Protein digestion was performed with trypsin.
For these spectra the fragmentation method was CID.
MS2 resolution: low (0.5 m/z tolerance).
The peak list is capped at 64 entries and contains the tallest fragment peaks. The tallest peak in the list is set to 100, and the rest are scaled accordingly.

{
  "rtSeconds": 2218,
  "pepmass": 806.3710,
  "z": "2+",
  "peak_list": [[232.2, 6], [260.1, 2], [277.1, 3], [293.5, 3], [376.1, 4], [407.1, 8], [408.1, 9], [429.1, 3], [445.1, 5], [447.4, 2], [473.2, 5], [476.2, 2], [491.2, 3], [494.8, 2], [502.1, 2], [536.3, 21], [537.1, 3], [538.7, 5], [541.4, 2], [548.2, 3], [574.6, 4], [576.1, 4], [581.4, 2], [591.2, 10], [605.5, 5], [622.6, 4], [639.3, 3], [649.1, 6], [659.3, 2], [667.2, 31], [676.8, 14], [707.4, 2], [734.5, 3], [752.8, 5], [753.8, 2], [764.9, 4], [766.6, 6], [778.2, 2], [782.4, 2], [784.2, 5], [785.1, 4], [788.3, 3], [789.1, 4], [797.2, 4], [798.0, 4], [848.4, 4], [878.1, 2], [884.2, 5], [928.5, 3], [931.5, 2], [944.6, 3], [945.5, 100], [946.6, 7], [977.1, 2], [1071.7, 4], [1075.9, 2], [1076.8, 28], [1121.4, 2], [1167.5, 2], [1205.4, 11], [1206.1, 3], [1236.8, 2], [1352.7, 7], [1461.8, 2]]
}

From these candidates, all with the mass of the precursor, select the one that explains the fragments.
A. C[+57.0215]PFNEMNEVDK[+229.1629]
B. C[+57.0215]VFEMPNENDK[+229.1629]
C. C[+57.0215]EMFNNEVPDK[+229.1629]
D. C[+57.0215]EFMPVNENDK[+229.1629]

C[+57.0215]VFEMPNENDK[+229.1629], choice B. b and y ions that find a matching peak: 4 for A, 19 for B, 4 for C and 8 for D.

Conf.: 99%
What each peak is: y1 (376.1); y2 (491.2); y3 (605.5); y4 (734.5); y5 (848.4); y6 (945.5); y7 (1076.8); y8 (1205.4); y9 (1352.7); y9 2+ (676.8); b2 (260.1); b3 (407.1); b4 (536.3); b5 (667.2); b9 (1121.4); y6-NH3 (928.5); a2 (232.2); a5 (639.3); b4 iso1 (537.1); y6 iso1 (946.6)